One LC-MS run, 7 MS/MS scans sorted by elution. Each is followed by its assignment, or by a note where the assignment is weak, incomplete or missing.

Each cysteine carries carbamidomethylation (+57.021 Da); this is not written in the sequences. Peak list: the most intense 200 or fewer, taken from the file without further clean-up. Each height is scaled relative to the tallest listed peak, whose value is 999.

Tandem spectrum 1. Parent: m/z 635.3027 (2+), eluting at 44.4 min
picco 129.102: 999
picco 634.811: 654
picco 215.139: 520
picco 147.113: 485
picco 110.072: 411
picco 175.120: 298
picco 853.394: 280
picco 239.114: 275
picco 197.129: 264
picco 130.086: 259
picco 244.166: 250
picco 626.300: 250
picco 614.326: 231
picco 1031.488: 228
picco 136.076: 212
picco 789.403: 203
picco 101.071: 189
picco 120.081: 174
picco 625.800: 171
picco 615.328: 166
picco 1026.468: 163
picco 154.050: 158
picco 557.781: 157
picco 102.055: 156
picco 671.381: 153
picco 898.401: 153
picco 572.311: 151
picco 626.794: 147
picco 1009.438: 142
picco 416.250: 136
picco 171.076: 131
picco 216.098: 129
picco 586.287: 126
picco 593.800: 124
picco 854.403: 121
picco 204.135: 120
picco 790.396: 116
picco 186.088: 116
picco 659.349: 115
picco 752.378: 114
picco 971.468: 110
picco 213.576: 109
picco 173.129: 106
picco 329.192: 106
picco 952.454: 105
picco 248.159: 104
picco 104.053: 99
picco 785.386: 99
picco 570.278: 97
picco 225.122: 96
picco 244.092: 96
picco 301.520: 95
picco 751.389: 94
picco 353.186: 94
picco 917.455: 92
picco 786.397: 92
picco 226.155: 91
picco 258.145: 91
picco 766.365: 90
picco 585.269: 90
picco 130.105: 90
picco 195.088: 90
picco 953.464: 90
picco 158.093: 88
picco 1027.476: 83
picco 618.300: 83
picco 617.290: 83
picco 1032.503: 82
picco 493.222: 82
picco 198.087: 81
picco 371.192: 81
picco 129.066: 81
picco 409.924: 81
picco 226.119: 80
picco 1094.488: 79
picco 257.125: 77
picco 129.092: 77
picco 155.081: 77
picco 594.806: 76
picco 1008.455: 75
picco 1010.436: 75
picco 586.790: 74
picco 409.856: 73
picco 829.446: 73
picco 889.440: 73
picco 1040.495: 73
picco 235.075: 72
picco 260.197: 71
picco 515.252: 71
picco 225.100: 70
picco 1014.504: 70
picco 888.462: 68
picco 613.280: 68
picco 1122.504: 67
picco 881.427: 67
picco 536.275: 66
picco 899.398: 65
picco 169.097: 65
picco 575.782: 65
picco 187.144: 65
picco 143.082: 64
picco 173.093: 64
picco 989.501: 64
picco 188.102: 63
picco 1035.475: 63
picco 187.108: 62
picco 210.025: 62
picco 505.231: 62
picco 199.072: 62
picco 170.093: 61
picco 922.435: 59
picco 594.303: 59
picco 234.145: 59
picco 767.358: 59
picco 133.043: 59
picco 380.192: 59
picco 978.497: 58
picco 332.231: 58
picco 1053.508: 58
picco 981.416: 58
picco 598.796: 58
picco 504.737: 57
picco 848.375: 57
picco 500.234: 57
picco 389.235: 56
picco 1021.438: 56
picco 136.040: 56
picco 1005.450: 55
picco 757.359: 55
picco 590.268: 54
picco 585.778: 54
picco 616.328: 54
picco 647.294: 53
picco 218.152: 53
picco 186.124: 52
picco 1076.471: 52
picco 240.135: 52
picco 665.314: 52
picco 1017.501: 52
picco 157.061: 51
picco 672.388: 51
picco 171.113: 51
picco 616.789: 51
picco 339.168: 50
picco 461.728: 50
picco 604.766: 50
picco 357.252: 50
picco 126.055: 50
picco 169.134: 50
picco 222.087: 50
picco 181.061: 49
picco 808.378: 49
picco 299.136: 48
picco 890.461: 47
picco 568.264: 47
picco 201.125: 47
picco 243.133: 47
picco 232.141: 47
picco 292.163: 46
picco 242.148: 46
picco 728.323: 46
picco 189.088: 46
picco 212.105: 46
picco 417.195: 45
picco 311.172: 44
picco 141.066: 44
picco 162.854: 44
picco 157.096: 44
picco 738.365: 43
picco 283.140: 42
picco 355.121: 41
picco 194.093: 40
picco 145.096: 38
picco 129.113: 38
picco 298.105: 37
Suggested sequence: QSTVSTEM(ox)LEK with an M+1 precursor
Estimated probability: 90%
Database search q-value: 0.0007 | Order not shown by the fragments: Q1-S2, L9-E10
Assignments: 129.10 = y1-H2O, 634.81 = p^2+, 147.11 = y1, 853.39 = y7, 130.09 = y1-NH3, 626.30 = p-NH3^2+, 789.40 = y7-CH4SO, 101.07 = a1, 625.80 = p-H2O^2+, 102.06 = E immonium, 216.10 = b2, 586.29 = b6-H2O, 854.40 = y7 isotope, 952.45 = y8, 104.05 = M immonium, 258.15 = y2-H2O, 766.37 = y6, 130.11 = y1-H2O isotope, 953.46 = y8 isotope, 198.09 = b2-H2O, 888.46 = y8-CH4SO, 1122.50 = b10, 536.28 = y4, 188.10 = a2, 199.07 = b2-NH3, 1053.51 = y9, 389.24 = y3, 665.31 = y5, 299.14 = b3-H2O

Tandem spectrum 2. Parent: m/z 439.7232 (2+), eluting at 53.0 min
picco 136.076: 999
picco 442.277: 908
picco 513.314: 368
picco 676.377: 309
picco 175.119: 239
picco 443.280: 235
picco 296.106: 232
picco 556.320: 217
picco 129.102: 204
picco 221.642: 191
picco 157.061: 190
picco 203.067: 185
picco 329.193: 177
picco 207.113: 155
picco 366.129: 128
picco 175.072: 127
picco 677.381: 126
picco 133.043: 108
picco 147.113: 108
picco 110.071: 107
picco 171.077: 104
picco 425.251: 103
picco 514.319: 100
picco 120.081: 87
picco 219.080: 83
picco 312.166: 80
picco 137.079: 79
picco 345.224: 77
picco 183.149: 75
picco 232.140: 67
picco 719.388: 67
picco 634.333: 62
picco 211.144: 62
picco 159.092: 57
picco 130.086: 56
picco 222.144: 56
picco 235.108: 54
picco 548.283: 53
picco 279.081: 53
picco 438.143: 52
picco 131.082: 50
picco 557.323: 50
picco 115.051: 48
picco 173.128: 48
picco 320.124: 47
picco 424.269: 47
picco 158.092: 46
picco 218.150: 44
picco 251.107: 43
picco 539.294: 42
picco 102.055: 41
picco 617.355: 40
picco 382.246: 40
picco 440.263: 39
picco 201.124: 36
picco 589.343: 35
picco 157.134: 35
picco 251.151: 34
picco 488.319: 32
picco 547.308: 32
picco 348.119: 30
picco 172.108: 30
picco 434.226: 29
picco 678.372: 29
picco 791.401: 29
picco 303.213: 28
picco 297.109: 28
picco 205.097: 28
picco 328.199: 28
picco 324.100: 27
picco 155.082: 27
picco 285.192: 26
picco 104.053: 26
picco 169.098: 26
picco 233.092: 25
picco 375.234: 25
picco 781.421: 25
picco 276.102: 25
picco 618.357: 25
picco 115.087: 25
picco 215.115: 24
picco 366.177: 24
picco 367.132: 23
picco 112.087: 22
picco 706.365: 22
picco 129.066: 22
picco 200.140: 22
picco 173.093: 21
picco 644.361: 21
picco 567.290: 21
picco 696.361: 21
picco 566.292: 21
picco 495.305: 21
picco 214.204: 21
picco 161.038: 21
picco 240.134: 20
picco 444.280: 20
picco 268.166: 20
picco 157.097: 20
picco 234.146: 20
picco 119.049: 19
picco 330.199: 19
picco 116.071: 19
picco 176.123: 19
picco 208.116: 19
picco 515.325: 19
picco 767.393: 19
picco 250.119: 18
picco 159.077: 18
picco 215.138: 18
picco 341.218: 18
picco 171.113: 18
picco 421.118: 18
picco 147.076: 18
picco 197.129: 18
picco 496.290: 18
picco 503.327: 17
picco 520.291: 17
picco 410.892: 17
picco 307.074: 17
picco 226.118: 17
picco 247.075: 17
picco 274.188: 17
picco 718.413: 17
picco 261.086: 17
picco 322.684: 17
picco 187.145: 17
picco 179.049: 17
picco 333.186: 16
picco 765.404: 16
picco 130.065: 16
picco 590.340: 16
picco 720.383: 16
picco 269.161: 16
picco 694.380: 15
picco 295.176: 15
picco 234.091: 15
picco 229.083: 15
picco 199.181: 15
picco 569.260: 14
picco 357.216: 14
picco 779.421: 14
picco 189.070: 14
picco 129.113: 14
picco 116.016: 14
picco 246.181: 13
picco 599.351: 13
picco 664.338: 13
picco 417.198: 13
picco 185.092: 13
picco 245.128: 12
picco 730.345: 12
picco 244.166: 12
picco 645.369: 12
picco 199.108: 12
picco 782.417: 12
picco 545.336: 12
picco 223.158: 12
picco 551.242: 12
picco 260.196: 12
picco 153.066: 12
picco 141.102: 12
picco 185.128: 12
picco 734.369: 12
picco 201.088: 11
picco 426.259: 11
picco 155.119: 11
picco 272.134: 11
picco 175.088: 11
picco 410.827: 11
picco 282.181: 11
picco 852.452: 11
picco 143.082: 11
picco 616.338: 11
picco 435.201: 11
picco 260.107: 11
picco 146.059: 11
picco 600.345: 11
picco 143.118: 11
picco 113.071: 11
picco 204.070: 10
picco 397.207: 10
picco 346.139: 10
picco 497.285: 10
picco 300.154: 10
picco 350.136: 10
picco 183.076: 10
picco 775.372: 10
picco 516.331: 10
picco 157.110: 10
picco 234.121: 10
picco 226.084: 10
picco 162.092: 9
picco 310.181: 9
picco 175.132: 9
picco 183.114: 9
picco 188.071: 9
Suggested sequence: SDYAPLGR
Estimated probability: 99%
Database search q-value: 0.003 | Peptide ends: one end was not made by the enzyme | Order not shown by the fragments: none
Assignments: 136.08 = Y immonium, 442.28 = y4, 513.31 = y5, 676.38 = y6, 175.12 = y1, 443.28 = y4 isotope, 221.64 = y4^2+, 203.07 = b2, 207.11 = internal YA-CO, 366.13 = b3, 175.07 = a2, 677.38 = y6 isotope, 425.25 = y4-NH3, 514.32 = y5 isotope, 137.08 = Y immonium isotope, 345.22 = y3, 183.15 = internal PL-CO, 232.14 = y2, 211.14 = internal PL, 222.14 = y4^2+ isotope, 235.11 = internal YA, 424.27 = y4-H2O, 158.09 = y1-NH3, 348.12 = b3-H2O, 791.40 = y7, 328.20 = y3-NH3, 169.10 = internal AP, 215.12 = y2-NH3, 367.13 = b3 isotope, 112.09 = R-NH3 immonium, 444.28 = y4 2nd isotope, 268.17 = internal PLG, 176.12 = y1 isotope, 208.12 = internal YA-CO isotope, 515.33 = y5 2nd isotope, 171.11 = internal LG, 496.29 = y5-NH3, 129.11 = R immonium, 141.10 = internal AP-CO, 426.26 = y4-NH3 isotope, 282.18 = internal APL, 143.12 = internal LG-CO, 204.07 = b2 isotope, 350.14 = internal DYA, 516.33 = y5 3rd isotope, 157.11 = y1-H2O

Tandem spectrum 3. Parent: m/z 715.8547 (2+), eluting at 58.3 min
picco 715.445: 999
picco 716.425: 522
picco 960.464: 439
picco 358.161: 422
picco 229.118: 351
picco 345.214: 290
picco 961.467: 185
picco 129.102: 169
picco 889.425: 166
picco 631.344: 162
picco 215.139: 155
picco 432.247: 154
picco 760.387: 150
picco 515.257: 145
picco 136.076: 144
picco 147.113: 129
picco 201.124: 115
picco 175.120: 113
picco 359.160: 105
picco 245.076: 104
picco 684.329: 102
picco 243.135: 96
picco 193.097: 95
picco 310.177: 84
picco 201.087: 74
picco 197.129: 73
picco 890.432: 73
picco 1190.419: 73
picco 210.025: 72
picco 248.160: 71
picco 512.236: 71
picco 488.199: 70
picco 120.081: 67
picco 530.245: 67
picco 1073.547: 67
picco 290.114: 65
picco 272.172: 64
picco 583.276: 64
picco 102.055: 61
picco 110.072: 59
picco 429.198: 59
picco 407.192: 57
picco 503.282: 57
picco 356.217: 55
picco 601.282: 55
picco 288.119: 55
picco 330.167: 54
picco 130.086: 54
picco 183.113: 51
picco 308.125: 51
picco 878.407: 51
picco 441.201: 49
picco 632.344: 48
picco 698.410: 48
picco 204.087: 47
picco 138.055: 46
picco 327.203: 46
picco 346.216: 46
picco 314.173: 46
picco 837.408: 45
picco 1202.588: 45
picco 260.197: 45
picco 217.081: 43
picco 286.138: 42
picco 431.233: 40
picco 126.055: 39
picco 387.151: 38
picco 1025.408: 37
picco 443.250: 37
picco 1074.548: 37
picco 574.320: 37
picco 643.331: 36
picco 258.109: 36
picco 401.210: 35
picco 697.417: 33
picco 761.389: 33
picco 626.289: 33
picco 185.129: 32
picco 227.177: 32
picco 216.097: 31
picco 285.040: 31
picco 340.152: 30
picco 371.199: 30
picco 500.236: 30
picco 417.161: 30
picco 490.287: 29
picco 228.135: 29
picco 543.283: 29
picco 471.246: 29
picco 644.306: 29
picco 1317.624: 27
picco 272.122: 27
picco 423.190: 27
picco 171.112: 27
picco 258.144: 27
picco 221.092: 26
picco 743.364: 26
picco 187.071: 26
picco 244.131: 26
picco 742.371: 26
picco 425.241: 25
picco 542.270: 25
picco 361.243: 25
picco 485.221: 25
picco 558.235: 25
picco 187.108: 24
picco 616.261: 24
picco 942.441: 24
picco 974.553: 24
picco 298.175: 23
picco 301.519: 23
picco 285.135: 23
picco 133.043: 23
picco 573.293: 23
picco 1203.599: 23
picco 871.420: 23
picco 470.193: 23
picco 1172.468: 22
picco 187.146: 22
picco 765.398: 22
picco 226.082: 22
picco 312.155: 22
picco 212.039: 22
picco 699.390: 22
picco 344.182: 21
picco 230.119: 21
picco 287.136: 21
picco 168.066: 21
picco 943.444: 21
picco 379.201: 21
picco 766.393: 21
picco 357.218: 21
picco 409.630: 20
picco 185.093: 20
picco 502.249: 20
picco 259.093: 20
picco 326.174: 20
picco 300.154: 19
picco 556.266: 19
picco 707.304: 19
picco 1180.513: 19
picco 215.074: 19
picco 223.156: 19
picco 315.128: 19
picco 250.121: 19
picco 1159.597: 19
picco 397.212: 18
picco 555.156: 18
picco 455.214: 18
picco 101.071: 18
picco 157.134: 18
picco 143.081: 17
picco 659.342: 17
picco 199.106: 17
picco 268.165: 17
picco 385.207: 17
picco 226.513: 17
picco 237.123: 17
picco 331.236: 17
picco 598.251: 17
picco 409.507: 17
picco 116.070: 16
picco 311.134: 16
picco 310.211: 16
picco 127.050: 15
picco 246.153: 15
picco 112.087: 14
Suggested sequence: LDEIAEEAAASP(ox)AK
Estimated probability: 70%
Assignments: 960.46 = y10, 358.16 = b3, 229.12 = b2, 961.47 = y10 isotope, 129.10 = y1-H2O, 889.43 = y9, 631.34 = y7, 760.39 = y8, 147.11 = y1, 201.12 = a2, 890.43 = y9 isotope, 1073.55 = y11, 102.06 = E immonium, 429.20 = internal DEIA, 330.17 = a3, 130.09 = y1-NH3, 632.34 = y7 isotope, 314.17 = y3-NH3, 1202.59 = y12, 443.25 = a4, 1074.55 = y11 isotope, 761.39 = y8 isotope, 340.15 = b3-H2O, 543.28 = y6-NH3, 471.25 = b4, 1317.62 = y13, 272.12 = internal EAA, 743.36 = y8-NH3, 742.37 = y8-H2O, 942.44 = b9, 1203.60 = y12 isotope, 230.12 = b2 isotope, 943.44 = b9 isotope

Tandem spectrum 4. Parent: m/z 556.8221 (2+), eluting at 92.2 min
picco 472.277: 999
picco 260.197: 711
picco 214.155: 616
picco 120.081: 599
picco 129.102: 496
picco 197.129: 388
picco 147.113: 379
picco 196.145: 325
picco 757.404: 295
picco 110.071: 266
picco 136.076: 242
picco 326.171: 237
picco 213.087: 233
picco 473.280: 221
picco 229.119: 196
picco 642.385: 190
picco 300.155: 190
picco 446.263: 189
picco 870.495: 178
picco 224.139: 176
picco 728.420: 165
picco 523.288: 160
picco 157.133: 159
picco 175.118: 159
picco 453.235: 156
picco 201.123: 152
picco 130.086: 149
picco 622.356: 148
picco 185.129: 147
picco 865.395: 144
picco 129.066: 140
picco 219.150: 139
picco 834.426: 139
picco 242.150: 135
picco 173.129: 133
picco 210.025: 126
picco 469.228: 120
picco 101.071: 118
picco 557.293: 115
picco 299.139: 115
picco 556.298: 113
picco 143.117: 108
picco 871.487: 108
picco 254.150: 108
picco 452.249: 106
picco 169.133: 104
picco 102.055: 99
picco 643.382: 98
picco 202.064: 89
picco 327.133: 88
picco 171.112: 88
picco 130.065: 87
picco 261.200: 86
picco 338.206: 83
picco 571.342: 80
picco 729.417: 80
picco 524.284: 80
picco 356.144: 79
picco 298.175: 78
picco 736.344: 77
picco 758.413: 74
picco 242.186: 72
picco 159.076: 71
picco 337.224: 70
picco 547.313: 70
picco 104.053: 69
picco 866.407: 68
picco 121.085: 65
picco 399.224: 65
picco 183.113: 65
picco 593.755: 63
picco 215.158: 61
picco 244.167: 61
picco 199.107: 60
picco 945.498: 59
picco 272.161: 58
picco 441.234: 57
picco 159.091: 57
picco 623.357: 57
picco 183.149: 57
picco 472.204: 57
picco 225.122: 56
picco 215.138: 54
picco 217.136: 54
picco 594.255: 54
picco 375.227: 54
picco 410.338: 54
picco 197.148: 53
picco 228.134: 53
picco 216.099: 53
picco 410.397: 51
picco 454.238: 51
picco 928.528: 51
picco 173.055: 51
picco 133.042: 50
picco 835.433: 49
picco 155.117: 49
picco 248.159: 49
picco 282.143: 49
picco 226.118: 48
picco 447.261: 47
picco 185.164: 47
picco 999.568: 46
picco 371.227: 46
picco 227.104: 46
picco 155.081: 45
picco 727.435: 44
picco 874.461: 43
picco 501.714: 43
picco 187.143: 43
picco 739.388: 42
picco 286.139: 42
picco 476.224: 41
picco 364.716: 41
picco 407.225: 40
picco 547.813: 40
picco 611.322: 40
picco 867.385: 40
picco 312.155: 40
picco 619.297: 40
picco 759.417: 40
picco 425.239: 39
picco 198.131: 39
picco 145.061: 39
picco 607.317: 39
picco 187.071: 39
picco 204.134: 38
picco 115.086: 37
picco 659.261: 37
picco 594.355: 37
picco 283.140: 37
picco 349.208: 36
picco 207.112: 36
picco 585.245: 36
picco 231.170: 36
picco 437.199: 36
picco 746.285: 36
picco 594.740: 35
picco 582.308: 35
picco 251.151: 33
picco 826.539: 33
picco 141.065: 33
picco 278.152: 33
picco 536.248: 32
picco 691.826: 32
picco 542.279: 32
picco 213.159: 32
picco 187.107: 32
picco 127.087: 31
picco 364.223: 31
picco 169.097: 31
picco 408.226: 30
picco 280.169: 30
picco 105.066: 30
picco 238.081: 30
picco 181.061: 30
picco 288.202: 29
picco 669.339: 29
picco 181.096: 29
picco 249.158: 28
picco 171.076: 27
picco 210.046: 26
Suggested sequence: QILDAVPDIK with an M+1 precursor
Estimated probability: 99%
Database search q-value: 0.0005 | Order not shown by the fragments: Q1-I2
Assignments: 472.28 = y4, 260.20 = y2, 214.16 = a2, 129.10 = y1-H2O, 147.11 = y1, 757.40 = y7, 326.17 = internal PDI, 473.28 = y4 isotope, 642.39 = y6, 300.16 = internal LDA, 870.50 = y8, 224.14 = b2-H2O, 523.29 = b5-H2O, 453.24 = b4-NH3, 130.09 = y1-NH3, 622.36 = b6-H2O, 242.15 = b2, 101.07 = a1, 452.25 = b4-H2O, 261.20 = y2 isotope, 338.21 = b3-NH3, 571.34 = y5, 758.41 = y7 isotope, 242.19 = y2-H2O, 337.22 = b3-H2O, 547.31 = p-H2O^2+, 399.22 = internal LDAV, 215.16 = a2 isotope, 623.36 = b6-H2O isotope, 225.12 = b2-NH3, 375.23 = y3, 454.24 = b4-NH3 isotope, 286.14 = internal DAV, 547.81 = p-H2O^2+ isotope, 312.16 = internal VPD, 759.42 = y7 2nd isotope, 425.24 = internal VPDI

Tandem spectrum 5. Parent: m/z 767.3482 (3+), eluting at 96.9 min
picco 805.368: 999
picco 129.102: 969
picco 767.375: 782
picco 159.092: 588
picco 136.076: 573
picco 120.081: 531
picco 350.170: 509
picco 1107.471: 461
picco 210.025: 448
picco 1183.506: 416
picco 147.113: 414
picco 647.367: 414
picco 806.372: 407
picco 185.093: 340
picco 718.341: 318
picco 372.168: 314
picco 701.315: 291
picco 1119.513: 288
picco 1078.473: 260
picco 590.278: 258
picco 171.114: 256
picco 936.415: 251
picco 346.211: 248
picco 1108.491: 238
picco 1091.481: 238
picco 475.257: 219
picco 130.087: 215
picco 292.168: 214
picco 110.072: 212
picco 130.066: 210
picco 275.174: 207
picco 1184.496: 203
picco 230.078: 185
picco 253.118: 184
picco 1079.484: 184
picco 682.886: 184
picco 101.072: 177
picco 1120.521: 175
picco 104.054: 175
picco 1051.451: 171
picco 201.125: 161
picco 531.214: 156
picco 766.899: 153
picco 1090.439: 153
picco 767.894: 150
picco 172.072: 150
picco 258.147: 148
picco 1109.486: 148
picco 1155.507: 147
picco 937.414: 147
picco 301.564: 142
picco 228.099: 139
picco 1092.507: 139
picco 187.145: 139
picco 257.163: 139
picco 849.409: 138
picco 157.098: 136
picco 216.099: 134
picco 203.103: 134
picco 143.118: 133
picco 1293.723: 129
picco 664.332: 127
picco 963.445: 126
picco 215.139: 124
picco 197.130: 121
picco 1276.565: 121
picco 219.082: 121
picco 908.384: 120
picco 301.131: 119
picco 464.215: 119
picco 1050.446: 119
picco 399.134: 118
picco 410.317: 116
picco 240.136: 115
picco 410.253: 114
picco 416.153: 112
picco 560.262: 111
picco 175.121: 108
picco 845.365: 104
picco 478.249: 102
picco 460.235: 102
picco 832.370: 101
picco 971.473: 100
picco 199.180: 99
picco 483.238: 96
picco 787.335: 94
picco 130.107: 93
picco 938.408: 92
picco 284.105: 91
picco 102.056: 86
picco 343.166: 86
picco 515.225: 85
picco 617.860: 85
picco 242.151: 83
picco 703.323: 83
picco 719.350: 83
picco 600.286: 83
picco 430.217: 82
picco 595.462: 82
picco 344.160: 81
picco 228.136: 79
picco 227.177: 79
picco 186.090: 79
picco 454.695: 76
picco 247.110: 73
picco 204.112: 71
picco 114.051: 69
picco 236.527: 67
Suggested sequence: YKWNAWNDLGNMSQDEAQK with an M+2 precursor
Estimated probability: 99%
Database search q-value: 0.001 | Order not shown by the fragments: Y1-K2, N4-W6
Assignments: 805.37 = y7, 129.10 = y1-H2O, 159.09 = W immonium, 136.08 = Y immonium, 1107.47 = y10, 147.11 = y1, 806.37 = y7 isotope, 718.34 = y6, 372.17 = internal WNA, 701.32 = y6-NH3, 1078.47 = b8, 590.28 = y5, 936.42 = y8, 346.21 = y3, 475.26 = y4, 130.09 = y1-NH3, 292.17 = b2, 275.17 = y2, 1079.48 = b8 isotope, 101.07 = Q immonium, 104.05 = M immonium, 1051.45 = y9 isotope, 1090.44 = y10-NH3, 258.15 = y2-NH3, 937.41 = y8 isotope, 257.16 = y2-H2O, 849.41 = b6, 963.45 = b7, 1050.45 = y9, 845.37 = y15-NH3^2+, 478.25 = b3, 460.24 = b3-H2O, 832.37 = b6-NH3, 130.11 = y1-H2O isotope, 102.06 = E immonium, 343.17 = internal NDL, 719.35 = y6 isotope

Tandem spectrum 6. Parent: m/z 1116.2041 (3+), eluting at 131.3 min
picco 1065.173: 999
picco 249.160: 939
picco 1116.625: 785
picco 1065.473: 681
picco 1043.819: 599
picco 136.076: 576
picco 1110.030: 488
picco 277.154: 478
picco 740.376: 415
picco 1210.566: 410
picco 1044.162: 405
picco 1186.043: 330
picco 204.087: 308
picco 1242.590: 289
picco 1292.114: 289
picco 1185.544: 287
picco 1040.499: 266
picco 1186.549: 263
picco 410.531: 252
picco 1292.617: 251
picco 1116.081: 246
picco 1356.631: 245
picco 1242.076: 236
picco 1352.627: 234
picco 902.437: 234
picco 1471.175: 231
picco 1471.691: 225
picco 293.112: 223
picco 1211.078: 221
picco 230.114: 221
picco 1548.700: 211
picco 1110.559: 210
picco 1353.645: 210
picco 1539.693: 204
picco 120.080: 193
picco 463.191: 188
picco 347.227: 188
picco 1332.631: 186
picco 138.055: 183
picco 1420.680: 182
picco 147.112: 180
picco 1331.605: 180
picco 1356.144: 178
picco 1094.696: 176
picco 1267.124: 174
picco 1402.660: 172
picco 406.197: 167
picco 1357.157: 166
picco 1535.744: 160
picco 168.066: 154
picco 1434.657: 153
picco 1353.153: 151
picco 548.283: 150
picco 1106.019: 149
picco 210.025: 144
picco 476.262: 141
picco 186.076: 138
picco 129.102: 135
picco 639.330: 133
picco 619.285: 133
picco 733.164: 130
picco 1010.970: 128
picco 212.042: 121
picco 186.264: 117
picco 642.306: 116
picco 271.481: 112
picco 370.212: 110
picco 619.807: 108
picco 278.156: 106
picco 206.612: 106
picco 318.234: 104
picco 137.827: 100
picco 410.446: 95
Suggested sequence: LYETQEVLCMSQRPDDQLNWISYESIK with an M+1 precursor
Estimated probability: 55%
Close rivals: LYETQEVLCMSQRPDDQLN(deam)WISYESIK, 20%; LYETQ(deam)EVLCMSQRPDDQLNWISYESIK, 5%; LYETQEVLCMSQRPDDQ(deam)LNWISYESIK, 5%
Assignments for the leading candidate: 249.16 = a2, 136.08 = Y immonium, 277.15 = b2, 1186.04 = y19^2+ isotope, 1185.54 = y19^2+, 1186.55 = y19^2+ 2nd isotope, 1242.08 = y20^2+, 347.23 = y3, 147.11 = y1, 1356.14 = y22^2+, 406.20 = b3, 476.26 = y4, 129.10 = y1-H2O, 639.33 = y5, 278.16 = b2 isotope

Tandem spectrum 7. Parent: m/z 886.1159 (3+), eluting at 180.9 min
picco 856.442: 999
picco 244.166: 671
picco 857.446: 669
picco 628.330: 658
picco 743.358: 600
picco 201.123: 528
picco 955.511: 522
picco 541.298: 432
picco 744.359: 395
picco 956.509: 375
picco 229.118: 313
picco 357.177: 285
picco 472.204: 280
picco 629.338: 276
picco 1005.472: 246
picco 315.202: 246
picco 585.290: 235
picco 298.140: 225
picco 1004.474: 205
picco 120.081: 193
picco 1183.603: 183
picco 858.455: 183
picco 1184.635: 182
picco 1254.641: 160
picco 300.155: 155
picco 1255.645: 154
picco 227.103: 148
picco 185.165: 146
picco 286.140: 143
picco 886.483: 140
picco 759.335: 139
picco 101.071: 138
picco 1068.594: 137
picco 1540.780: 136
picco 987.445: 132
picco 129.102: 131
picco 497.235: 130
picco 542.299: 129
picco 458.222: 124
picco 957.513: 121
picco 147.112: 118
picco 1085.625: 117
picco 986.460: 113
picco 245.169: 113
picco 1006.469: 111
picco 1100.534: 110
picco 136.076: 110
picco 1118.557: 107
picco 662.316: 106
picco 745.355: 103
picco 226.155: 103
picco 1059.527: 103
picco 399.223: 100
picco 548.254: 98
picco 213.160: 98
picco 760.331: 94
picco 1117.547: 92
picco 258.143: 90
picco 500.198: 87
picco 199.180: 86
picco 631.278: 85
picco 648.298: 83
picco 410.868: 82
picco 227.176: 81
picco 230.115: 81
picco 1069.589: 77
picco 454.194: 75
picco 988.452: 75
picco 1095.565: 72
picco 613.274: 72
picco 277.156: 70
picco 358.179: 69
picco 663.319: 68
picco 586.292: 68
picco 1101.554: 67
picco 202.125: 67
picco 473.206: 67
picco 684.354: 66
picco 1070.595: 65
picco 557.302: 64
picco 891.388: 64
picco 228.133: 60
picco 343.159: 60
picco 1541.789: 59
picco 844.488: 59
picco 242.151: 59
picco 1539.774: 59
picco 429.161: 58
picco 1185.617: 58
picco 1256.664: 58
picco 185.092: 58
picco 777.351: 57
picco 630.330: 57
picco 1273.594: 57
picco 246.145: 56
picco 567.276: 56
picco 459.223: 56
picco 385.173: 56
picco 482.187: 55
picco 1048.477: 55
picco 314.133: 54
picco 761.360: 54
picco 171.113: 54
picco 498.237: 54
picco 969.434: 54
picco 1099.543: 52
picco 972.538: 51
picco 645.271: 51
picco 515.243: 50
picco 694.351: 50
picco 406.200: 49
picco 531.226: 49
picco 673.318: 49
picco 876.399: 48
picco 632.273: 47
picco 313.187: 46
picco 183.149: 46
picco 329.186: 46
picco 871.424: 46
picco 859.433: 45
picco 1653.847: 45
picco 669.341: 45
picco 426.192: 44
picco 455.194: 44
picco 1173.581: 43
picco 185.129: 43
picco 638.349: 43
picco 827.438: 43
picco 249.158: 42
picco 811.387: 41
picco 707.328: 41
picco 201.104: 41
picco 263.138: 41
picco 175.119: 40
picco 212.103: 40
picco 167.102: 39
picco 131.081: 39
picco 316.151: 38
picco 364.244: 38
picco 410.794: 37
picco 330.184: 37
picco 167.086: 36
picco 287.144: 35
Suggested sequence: DIQTGFDNLLN(deam)GLADLVIDSPEAPK
Estimated probability: 90%
Order not shown by the fragments: D1-I2, D7-N8, N11-D15, P21-E22
Assignments: 856.44 = y8, 244.17 = y2, 857.45 = y8 isotope, 628.33 = y6, 743.36 = y7, 201.12 = a2, 955.51 = y9, 541.30 = y5, 744.36 = y7 isotope, 956.51 = y9 isotope, 229.12 = b2, 357.18 = b3, 629.34 = y6 isotope, 1005.47 = b9 isotope, 315.20 = y3, 298.14 = internal PEA, 1004.47 = b9, 120.08 = F immonium, 858.46 = y8 2nd isotope, 300.16 = internal LAD, 227.10 = internal PE, 185.17 = internal LV-CO, 286.14 = internal LN(deam)G, 759.34 = b7-H2O, 101.07 = Q immonium, 1068.59 = y10, 987.45 = b9-NH3, 129.10 = y1-H2O, 497.24 = b5-H2O, 542.30 = y5 isotope, 458.22 = b4, 957.51 = y9 2nd isotope, 147.11 = y1, 986.46 = b9-H2O, 245.17 = y2 isotope, 1006.47 = b9 2nd isotope, 1100.53 = b10-NH3, 1118.56 = b10 isotope, 662.32 = b6, 745.36 = y7 2nd isotope, 226.16 = y2-H2O, 399.22 = internal LLN(deam)G, 213.16 = internal LV, 1117.55 = b10, 199.18 = internal LL-CO, 227.18 = internal LL, 230.12 = internal QT, 1069.59 = y10 isotope, 988.45 = b9-NH3 isotope, 358.18 = b3 isotope, 663.32 = b6 isotope, 202.13 = a2 isotope, 1070.60 = y10 2nd isotope, 891.39 = b8, 228.13 = internal NL, 343.16 = internal DNL, 242.15 = internal IQ, 1539.77 = y15, 429.16 = internal DSPE, 185.09 = internal SP, 459.22 = b4 isotope, 385.17 = internal SPEA, 314.13 = internal SPE, 171.11 = internal GL, 498.24 = b5-H2O isotope, 1099.54 = b10-H2O, 515.24 = b5, 329.19 = a3, 185.13 = internal LA, 212.10 = internal QT-H2O, 316.15 = internal IDS, 287.14 = internal LN(deam)G isotope

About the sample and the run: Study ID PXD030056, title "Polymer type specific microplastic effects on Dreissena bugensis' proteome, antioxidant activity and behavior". This one is from Dreissena rostriformis bugensis. Conditions of this sample: material: digestive gland. Protease: trypsin. Acquired on Q Exactive HF-X.